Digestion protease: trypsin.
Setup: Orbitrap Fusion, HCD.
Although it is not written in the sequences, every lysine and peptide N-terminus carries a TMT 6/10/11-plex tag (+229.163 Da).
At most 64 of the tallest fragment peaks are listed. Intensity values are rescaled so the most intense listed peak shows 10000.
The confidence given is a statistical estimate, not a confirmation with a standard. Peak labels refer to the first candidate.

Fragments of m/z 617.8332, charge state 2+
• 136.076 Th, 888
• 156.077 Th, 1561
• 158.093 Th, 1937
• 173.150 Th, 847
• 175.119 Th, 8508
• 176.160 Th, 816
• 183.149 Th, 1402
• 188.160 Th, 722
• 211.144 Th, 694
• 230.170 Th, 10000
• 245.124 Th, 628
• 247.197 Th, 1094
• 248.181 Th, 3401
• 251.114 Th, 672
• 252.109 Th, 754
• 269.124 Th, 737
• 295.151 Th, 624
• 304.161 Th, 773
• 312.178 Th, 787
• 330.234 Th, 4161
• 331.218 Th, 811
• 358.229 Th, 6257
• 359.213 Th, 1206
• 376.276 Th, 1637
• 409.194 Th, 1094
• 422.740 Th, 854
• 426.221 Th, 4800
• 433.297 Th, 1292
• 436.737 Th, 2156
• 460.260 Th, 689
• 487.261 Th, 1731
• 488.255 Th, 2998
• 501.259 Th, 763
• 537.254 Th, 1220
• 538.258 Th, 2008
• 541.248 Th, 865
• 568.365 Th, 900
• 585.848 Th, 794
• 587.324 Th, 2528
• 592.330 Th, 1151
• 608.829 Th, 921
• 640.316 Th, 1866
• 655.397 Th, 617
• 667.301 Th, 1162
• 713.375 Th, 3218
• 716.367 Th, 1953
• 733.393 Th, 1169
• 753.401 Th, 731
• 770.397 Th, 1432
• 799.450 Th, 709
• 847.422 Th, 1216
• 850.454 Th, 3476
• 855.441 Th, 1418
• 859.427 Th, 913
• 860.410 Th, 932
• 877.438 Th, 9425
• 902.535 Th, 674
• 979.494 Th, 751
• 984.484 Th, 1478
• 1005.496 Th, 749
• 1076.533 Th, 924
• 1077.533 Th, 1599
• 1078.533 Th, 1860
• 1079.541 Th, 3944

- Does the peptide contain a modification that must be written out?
  Negative.

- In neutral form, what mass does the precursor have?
  Applying (m/z − 1.00728) × 2 yields 1233.652 Da.

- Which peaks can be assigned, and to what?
  230.170 whole tag, 877.438 y9, 175.119 y1, 358.229 b1, 330.234 a1, 158.093 y1-NH3, 667.301 y7, 860.410 y9-NH3, 608.829 p-H2O++, 859.427 y9-H2O, 568.365 b3, 799.450 b6, 245.124 y2-NH3, 655.397 b4

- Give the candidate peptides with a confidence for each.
  QPLSSGSSSR (confidence 0.99)

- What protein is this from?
  Serine/threonine-protein kinase Doa (Doa, P49762), residues 815 to 824 (shared; other genes: 1).

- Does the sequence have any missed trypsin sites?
  There are none.